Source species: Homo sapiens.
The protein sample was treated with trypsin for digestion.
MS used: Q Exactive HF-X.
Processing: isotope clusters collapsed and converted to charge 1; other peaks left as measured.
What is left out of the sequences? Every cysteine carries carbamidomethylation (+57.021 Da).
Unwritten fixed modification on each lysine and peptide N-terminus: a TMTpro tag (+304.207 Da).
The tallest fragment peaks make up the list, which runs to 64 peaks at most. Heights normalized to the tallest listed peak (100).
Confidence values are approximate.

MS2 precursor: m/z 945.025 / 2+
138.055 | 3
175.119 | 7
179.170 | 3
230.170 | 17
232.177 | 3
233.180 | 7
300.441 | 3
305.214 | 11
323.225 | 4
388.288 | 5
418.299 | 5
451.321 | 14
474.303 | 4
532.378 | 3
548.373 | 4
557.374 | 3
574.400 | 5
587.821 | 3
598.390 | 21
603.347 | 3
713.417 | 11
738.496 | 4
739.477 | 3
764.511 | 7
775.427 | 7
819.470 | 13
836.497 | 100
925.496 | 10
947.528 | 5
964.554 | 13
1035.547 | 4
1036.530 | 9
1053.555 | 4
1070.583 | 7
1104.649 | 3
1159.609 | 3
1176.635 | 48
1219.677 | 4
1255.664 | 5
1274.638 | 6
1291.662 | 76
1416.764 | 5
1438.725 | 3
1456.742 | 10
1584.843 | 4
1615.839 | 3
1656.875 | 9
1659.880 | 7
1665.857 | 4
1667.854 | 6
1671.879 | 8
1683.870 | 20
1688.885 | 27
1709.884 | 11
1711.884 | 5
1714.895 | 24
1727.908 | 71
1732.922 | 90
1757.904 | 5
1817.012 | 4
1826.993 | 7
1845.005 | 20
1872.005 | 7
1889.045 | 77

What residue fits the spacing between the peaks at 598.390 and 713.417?
The gap comes to 115.027. The residue that fits is aspartate (D), residue mass 115.027.

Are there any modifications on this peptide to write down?
No, nothing to report.

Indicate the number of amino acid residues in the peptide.
Its length is 10 residues.

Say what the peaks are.
451.321 [y1 +K], 598.390 [y2 +F], 713.417 [y3 +D], 925.496 [y5 +PD], 1053.555 [y6 +Q], 418.299 [b1 +L], 574.400 [b2 +R], 836.497 [b4 +FD], 964.554 [b5 +Q], 1176.635 [b7 +PD], 1291.662 [b8 +D], 1438.725 [b9 +F], 1035.547 [y6-18], 1036.530 [y6-17], 557.374 [b2-17], 819.470 [b4-17], 947.528 [b5-17], 1159.609 [b7-17], 1274.638 [b8-17], 1889.045 [p], 305.214 [cleaved tag]

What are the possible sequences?
LRFDQPDDFK, firm, 99%

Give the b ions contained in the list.
b1, b2, b4, b5, b7, b8 and b9.

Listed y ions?
y1, y2, y3, y5 and y6.

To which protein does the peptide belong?
Basement membrane-specific heparan sulfate proteoglycan core protein (HSPG2, P98160), residues 542 to 551.